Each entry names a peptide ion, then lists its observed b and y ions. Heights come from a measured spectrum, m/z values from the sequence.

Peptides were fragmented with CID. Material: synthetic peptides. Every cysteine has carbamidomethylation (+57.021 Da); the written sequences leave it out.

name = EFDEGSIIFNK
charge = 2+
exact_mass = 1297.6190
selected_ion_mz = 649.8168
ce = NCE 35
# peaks
261.156[17.0][y(2)] 277.118[4.0][b(2)] 389.727[2.0][y(7)^2] 392.145[3.0][b(3)] 408.224[100.0][y(3)]
454.248[3.0][y(8)^2] 511.761[7.0][y(9)^2] 521.308[85.0][y(4)] 578.209[3.0][b(5)] 585.295[4.0][y(10)^2]
634.392[25.0][y(5)] 665.241[2.0][b(6)] 721.424[15.0][y(6)] 778.446[63.0][y(7)] 891.409[13.0][b(8)]
907.488[12.0][y(8)] 1022.515[21.0][y(9)] 1038.478[5.0][b(9)] 1152.521[2.0][b(10)]
//

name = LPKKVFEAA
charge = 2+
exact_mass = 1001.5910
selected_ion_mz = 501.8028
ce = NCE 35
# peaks
161.092[2.0][y(2)] 211.144[4.0][b(2)] 339.239[3.0][b(3)] 357.239[2.0][b(6)^2] 396.734[19.0][y(7)^2]
421.760[11.0][b(7)^2] 437.203[3.0][y(4)] 445.261[100.0][y(8)^2] 457.279[26.0][b(8)^2] 467.334[2.0][b(4)]
566.402[4.0][b(5)] 664.366[8.0][y(6)] 713.471[6.0][b(6)] 792.461[16.0][y(7)] 842.513[8.0][b(7)]
889.514[10.0][y(8)]
//

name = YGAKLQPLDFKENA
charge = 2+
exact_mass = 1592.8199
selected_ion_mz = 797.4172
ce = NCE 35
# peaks
292.129[2.0][b(3)] 333.140[2.0][y(3)] 420.224[11.0][b(4)] 436.255[1.0][b(8)^2] 461.235[9.0][y(4)]
531.267[3.0][y(9)^2] 533.308[19.0][b(5)] 608.304[42.0][y(5)] 631.351[4.0][b(11)^2] 651.856[11.0][y(11)^2]
661.367[66.0][b(6)] 687.375[15.0][y(12)^2] 695.872[42.0][b(12)^2] 715.886[5.0][y(13)^2] 723.331[13.0][y(6)]
752.893[34.0][b(13)^2] 758.420[4.0][b(7)] 836.415[3.0][y(7)] 871.504[16.0][b(8)] 933.468[100.0][y(8)]
986.531[55.0][b(9)] 1061.526[7.0][y(9)] 1133.599[17.0][b(10)] 1174.610[16.0][y(10)] 1261.694[12.0][b(11)]
1373.742[2.0][y(12)] 1390.737[1.0][b(12)]
//

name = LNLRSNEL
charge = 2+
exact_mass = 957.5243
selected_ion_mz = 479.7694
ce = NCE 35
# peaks
228.134[24.0][b(2)] 261.145[3.0][y(2)] 341.218[9.0][b(3)] 349.701[4.0][b(6)^2] 366.206[2.0][y(6)^2]
375.187[1.0][y(3)] 414.222[100.0][b(7)^2] 423.227[7.0][y(7)^2] 462.219[25.0][y(4)] 497.319[12.0][b(4)]
584.352[3.0][b(5)] 618.321[18.0][y(5)] 698.394[13.0][b(6)] 731.405[34.0][y(6)] 827.437[44.0][b(7)]
845.448[9.0][y(7)]
//

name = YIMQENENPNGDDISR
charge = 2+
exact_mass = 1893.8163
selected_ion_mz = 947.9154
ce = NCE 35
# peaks
375.235[4.0][y(3)] 408.195[1.0][b(3)] 490.262[7.0][y(4)] 536.254[3.0][b(4)] 605.289[3.0][y(5)]
615.771[1.0][y(11)^2] 662.310[13.0][y(6)] 665.296[7.0][b(5)] 744.321[8.0][y(13)^2] 776.353[6.0][y(7)]
779.339[4.0][b(6)] 809.842[34.0][y(14)^2] 866.384[1.0][y(15)^2] 873.406[100.0][y(8)] 908.382[15.0][b(7)]
987.449[46.0][y(9)] 1022.425[22.0][b(8)] 1116.492[11.0][y(10)] 1119.478[2.0][b(9)] 1230.535[25.0][y(11)]
1233.521[4.0][b(10)] 1290.542[1.0][b(11)] 1359.577[15.0][y(12)] 1405.569[3.0][b(12)] 1487.636[6.0][y(13)]
1520.596[2.0][b(13)] 1618.676[4.0][y(14)] 1633.680[4.0][b(14)] 1720.712[2.0][b(15)]
//

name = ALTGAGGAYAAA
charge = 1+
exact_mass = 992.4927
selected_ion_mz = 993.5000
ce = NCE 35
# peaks
523.251[2.0][y(6)] 528.278[2.0][b(7)] 580.273[4.0][y(7)] 599.315[12.1][b(8)] 651.310[1.0][y(8)]
708.331[7.1][y(9)] 762.378[31.3][b(9)] 809.379[13.1][y(10)] 833.415[61.6][b(10)] 904.452[100.0][b(11)]
//

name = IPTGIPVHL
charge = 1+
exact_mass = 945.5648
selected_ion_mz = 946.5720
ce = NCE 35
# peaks
269.161[7.0][y(2)] 368.229[1.0][y(3)] 369.213[9.0][b(4)] 465.282[100.0][y(4)] 482.297[8.0][b(5)]
578.366[2.0][y(5)] 579.350[1.0][b(6)] 635.388[28.0][y(6)] 678.419[22.0][b(7)] 736.435[23.0][y(7)]
815.477[61.0][b(8)] 833.488[25.0][y(8)]
//

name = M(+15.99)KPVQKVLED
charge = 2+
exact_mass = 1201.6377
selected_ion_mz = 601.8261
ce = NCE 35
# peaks
263.087[3.0][y(2)] 276.138[22.0][b(2)] 302.171[2.0][y(5)^2] 364.710[1.0][b(6)^2] 373.190[1.0][b(3)]
376.171[6.0][y(3)] 414.244[4.0][b(7)^2] 415.735[1.0][y(7)^2] 464.261[5.0][y(8)^2] 470.786[19.0][b(8)^2]
472.259[7.0][b(4)] 475.240[3.0][y(4)] 528.308[13.0][y(9)^2] 535.307[46.0][b(9)^2] 728.412[6.0][b(6)]
731.393[4.0][y(6)] 827.481[19.0][b(7)] 830.462[3.0][y(7)] 927.515[100.0][y(8)] 940.565[17.0][b(8)]
1055.609[2.0][y(9)]
//

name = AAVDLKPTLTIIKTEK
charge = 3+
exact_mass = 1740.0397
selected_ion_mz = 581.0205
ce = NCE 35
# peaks
242.150[6.7][b(3)] 309.695[3.4][y(5)^2] 357.177[6.7][b(4)] 366.237[6.7][y(6)^2] 377.203[9.0][y(3)]
416.761[13.5][y(7)^2] 470.261[10.1][b(5)] 473.303[3.4][y(8)^2] 505.298[15.7][y(4)] 523.826[2.2][y(9)^2]
562.340[1.1][b(11)^2] 572.353[14.6][y(10)^2] 598.356[2.2][b(6)] 618.382[40.5][y(5)] 636.400[29.2][y(11)^2]
692.942[19.1][y(12)^2] 731.466[19.1][y(6)] 733.453[5.6][b(14)^2] 750.456[97.8][y(13)^2] 796.456[5.6][b(8)]
797.974[10.1][b(15)^2] 799.990[100.0][y(14)^2] 832.514[15.7][y(7)] 835.509[9.0][y(15)^2] 909.540[10.1][b(9)]
945.598[1.1][y(8)] 1010.588[9.0][b(10)] 1123.672[4.5][b(11)] 1143.698[13.5][y(10)] 1236.756[2.2][b(12)]
//

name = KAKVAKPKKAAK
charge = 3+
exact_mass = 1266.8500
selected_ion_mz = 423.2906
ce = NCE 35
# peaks
313.721[1.0][b(6)^2] 321.719[2.0][y(6)^2] 328.234[6.0][b(3)] 417.282[100.0][y(4)] 470.819[2.0][y(9)^2]
525.861[3.0][b(10)^2] 534.866[2.0][y(10)^2] 561.380[5.0][b(11)^2] 570.385[23.0][y(11)^2] 626.435[1.0][b(6)]
642.430[2.0][y(6)]
//

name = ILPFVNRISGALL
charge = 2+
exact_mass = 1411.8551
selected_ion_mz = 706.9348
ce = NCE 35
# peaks
245.186[3.0][y(2)] 373.245[2.0][y(4)] 460.277[3.0][y(5)] 471.297[2.0][b(4)] 570.365[3.0][b(5)]
573.361[2.0][y(6)] 584.846[31.0][b(11)^2] 593.851[100.0][y(11)^2] 641.388[33.0][b(12)^2] 650.393[2.0][y(12)^2]
684.408[1.0][b(6)] 840.509[3.0][b(7)] 843.505[3.0][y(8)] 942.573[3.0][y(9)] 953.593[9.0][b(8)]
1040.625[7.0][b(9)] 1097.647[2.0][b(10)] 1168.684[9.0][b(11)] 1186.694[7.0][y(11)]
//

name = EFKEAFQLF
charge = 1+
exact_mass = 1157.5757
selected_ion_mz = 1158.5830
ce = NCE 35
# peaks
534.256[9.0][b(4)] 554.297[2.0][y(4)] 605.293[8.0][b(5)] 625.334[1.0][y(5)] 752.361[18.0][b(6)]
754.377[5.0][y(6)] 880.420[22.0][b(7)] 882.472[16.0][y(7)] 993.504[100.0][b(8)] 1029.540[14.0][y(8)]
//

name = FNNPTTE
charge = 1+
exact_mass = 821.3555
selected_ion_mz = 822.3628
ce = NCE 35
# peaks
249.108[1.0][y(2)] 262.119[3.0][b(2)] 350.156[1.0][y(3)] 376.162[7.0][b(3)] 447.209[100.0][y(4)]
561.251[44.0][y(5)] 574.262[15.0][b(5)] 675.310[54.0][b(6)]
//

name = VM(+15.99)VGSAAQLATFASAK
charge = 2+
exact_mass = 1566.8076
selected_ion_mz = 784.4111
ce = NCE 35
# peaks
247.111[13.0][b(2)] 305.182[15.0][y(3)] 346.180[17.0][b(3)] 376.219[16.0][y(4)] 403.201[6.0][b(4)]
490.233[4.0][b(5)] 523.287[21.0][y(5)] 561.270[15.0][b(6)] 624.335[43.0][y(6)] 632.307[18.0][b(7)]
661.359[30.0][y(14)^2] 695.372[48.0][y(7)] 734.877[10.0][y(15)^2] 760.366[16.0][b(8)] 808.456[36.0][y(8)]
873.450[20.0][b(9)] 936.515[52.0][y(9)] 944.487[21.0][b(10)] 1007.552[72.0][y(10)] 1045.535[9.0][b(11)]
1078.589[33.0][y(11)] 1165.621[26.0][y(12)] 1192.603[12.0][b(12)] 1222.643[62.0][y(13)] 1263.640[16.0][b(13)]
1321.711[100.0][y(14)] 1350.672[4.0][b(14)] 1421.709[4.0][b(15)]
//